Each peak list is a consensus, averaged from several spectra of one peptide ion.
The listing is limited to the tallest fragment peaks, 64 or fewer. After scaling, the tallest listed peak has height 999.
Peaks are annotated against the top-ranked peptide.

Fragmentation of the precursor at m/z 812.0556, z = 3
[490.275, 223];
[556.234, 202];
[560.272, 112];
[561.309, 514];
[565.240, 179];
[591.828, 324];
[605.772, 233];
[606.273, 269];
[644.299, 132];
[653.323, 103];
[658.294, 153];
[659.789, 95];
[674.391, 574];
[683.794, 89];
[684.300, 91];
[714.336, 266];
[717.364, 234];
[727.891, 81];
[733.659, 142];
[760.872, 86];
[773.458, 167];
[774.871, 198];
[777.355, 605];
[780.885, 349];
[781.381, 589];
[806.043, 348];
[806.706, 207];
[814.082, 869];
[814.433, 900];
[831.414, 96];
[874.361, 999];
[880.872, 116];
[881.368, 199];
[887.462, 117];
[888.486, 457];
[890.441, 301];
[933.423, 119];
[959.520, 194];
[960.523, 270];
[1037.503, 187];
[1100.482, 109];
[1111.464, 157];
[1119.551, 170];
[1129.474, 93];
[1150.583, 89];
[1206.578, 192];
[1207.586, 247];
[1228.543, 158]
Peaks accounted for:
490.275 → y4
561.309 → y5
674.391 → y6
773.458 → y7
888.486 → y8
959.520 → y9
1119.551 → y10
560.272 → y10^2
1206.578 → y11
653.323 → y12^2
780.885 → y15^2
714.336 → b6
874.361 → b7
1129.474 → b10
565.240 → b10^2
1228.543 → b11
658.294 → b12^2
880.872 → b16^2
1111.464 → b10-H2O
556.234 → b10-H2O^2
605.772 → b11-H2O^2
606.273 → b11-NH3^2
806.043 → parent-H2O^3
781.381 → y15^2 isotope
881.368 → b16^2 isotope
1207.586 → y11 isotope
Putative IDs:
1. DRLEEAC(cam)PGTVSC(cam)ADVLALMAR | secure
Share of listed intensity explained: 58%

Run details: Derived from Zea mays. Fragmentation technique: CID.